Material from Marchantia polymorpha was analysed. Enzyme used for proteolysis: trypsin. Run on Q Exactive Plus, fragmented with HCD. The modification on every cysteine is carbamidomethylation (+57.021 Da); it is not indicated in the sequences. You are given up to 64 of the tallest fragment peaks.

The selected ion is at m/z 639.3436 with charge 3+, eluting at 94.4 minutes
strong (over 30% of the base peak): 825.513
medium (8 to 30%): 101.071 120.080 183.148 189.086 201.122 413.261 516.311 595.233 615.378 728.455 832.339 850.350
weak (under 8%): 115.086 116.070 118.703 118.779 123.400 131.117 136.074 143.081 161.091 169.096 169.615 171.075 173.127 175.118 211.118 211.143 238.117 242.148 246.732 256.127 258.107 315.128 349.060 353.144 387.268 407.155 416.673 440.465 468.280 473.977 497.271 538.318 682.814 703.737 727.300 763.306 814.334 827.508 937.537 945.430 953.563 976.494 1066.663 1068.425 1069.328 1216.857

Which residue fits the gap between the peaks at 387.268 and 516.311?
The two peaks differ by 129.043; this matches glutamate (E), residue mass 129.043.

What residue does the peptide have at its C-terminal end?
Arginine (R)

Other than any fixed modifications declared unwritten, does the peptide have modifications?
No, none.

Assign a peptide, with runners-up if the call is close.
STSGFDPASLQPIVEVLR, probability 0.99

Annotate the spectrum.
101.071 Imm-Q | 120.080 Imm-F | 161.091 a(2) | 169.096 internal PA | 171.075 b(2)-H2O | 173.127 internal SL-CO | 175.118 y(1) | 183.148 internal PI-CO | 189.086 b(2) | 201.122 internal SL | 211.143 internal PI | 238.117 internal PAS-H2O | 242.148 internal LQ | 256.127 internal PAS | 258.107 b(3)-H2O | 315.128 b(4)-H2O | 387.268 y(3) | 407.155 internal SGFD | 413.261 y(7)^2 | 468.280 y(8)-H2O^2 | 497.271 internal PASLQ | 516.311 y(4) | 538.318 internal PIVEV | 595.233 b(6) | 615.378 y(5) | 728.455 y(6) | 825.513 y(7) | 832.339 b(9)-H2O | 850.350 b(9) | 945.430 b(10)-H2O | 953.563 y(8) | 1066.663 y(9)

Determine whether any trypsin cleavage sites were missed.
No.